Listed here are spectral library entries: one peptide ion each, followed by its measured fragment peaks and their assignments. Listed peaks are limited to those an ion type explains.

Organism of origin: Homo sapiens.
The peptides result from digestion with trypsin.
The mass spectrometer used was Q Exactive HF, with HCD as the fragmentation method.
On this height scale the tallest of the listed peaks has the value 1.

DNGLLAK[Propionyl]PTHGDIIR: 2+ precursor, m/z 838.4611
- 175.120(0.086) y1
- 230.078(0.084) b2
- 256.166(0.040) int(AK[Propionyl])
- 269.089(0.030) b3-H2O
- 284.198(0.018) int(GLL)
- 285.156(0.044) int(NGL)
- 287.099(0.339) b3
- 288.203(0.025) y2
- 369.251(0.047) int(LAK[Propionyl])
- 372.188(0.091) a4
- 382.173(0.022) b4-H2O
- 383.158(0.055) b4-NH3
- 400.184(0.171) b4
- 401.288(0.095) y3
- 454.753(0.030) y8^2
- 485.276(0.026) a5
- 495.259(0.018) b5-H2O
- 496.242(0.057) b5-NH3
- 513.267(0.056) b5
- 546.815(0.068) y9^2
- 556.314(0.021) y5-NH3
- 566.293(0.021) b6-H2O
- 567.278(0.061) b6-NH3
- 573.338(0.075) y5
- 582.331(0.041) y10^2
- 584.304(0.047) b6
- 638.874(0.040) y11^2
- 639.378(0.040) y11^2+i
- 695.417(0.019) y12^2
- 710.398(0.042) y6
- 723.924(0.026) y13^2
- 751.402(0.036) b14^2
- 768.427(0.035) b7
- 811.448(0.043) y7
- 829.955(0.050) precursor-NH3^2
- 890.489(0.031) y8-H2O
- 891.476(0.027) y8-NH3
- 908.498(1.000) y8
- 1075.602(0.016) y9-NH3
- 1092.621(0.210) y9
- 1163.659(0.333) y10
- 1276.743(0.174) y11
How sure: 0.90

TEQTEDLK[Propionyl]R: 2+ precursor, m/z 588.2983
- 84.045(0.277) immonium E-H2O
- 86.097(0.261) immonium L/I
- 101.072(0.468) immonium Q
- 102.055(0.103) immonium E
- 112.087(0.065) immonium R-NH3
- 129.113(0.057) immonium R
- 158.093(0.103) y1-NH3
- 175.119(1.000) y1
- 203.103(0.792) a2
- 212.103(0.068) int(QT-H2O)
- 213.087(0.107) b2-H2O
- 230.113(0.057) int(QT)
- 231.098(0.449) b2
- 341.145(0.076) b3-H2O
- 359.156(0.104) b3
- 359.239(0.213) y2
- 464.250(0.452) y7-H2O^2
- 472.325(0.284) y3
- 569.342(0.402) y4-H2O
- 698.385(0.085) y5-H2O
- 716.394(0.414) y5
- 799.438(0.079) y6-H2O
- 817.443(0.879) y6
- 927.496(0.171) y7-H2O
- 928.481(0.321) y7-NH3
- 945.501(0.559) y7
How sure: 0.90